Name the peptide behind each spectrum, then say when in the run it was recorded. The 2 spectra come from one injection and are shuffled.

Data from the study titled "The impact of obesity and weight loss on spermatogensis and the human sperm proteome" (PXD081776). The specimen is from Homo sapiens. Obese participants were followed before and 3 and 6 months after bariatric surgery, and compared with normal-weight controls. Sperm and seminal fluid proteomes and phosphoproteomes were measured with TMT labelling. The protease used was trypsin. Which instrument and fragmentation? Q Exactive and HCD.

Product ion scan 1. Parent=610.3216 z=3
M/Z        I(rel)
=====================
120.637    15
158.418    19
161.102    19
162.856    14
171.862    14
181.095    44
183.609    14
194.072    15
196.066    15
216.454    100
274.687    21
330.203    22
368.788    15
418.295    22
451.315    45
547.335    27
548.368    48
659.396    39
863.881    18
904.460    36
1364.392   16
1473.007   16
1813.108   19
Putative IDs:
1. [TMTpro]-LEGQGDVPT[Phospho]PK[TMTpro], probability 0.99
Assignments:
451.315 y1
548.368 y2
274.687 y2^2
418.295 b1
547.335 b2
904.460 b6
RT (min): 92.2

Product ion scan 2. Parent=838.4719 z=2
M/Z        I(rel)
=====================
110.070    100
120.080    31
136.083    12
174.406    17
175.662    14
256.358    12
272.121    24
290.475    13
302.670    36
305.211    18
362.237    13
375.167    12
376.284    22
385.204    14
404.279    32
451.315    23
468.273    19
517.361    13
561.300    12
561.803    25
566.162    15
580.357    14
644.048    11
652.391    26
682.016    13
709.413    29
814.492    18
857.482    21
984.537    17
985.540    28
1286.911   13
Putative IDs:
1. [TMTpro]-VLS[Phospho]VEAIEK[TMTpro], probability 0.99
Assignments:
451.315 y1
580.357 y2
404.279 b1
517.361 b2
814.492 b5-H3PO4
376.284 a1
RT (min): 125.2